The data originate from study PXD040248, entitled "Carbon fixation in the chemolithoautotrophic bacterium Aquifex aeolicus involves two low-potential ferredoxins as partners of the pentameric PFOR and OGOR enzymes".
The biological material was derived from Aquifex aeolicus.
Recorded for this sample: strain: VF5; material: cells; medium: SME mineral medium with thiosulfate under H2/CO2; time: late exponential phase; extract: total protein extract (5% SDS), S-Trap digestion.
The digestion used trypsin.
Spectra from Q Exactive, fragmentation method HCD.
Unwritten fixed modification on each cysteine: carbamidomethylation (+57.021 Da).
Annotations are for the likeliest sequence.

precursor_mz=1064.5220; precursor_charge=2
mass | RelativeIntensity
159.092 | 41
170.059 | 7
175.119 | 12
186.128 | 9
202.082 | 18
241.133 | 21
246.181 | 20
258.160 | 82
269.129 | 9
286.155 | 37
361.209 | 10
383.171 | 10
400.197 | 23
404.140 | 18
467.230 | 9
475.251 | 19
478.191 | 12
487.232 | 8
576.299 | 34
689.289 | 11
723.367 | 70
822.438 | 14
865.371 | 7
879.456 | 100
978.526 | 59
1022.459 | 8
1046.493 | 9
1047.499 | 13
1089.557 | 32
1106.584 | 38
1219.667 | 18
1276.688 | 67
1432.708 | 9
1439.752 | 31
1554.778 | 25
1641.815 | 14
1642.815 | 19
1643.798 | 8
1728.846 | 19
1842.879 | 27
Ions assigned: immonium W at 159.092; NS internal at 202.082; y2 at 246.181; a2 at 258.160; b2 at 286.155; y3 at 361.209; b3-NH3 at 383.171; b3 at 400.197; NSSD internal at 404.140; y4 at 475.251; FTND internal at 478.191; b4 at 487.232; y5 at 576.299; b6 at 689.289; y6 at 723.367; y7 at 822.438; y8 at 879.456; y9 at 978.526; b9 at 1022.459; y10-NH3 at 1089.557; y10 at 1106.584; y11 at 1219.667; y12 at 1276.688; y13 at 1439.752; y14 at 1554.778; y15 at 1641.815; y15+i at 1642.815; y16 at 1728.846; y17 at 1842.879
Sequences that fit:
1) WVNSSDYGLQVGVFTNDVK - confident
Modifications: none
Chemical formula: C96H142N24O31
Cleavages seen: 16 of 18
Source protein: Aldehyde dehydrogenase (aldH1, O66573)
Residues: 398-416
Residues the ladder does not order: W1-V2, V18-K19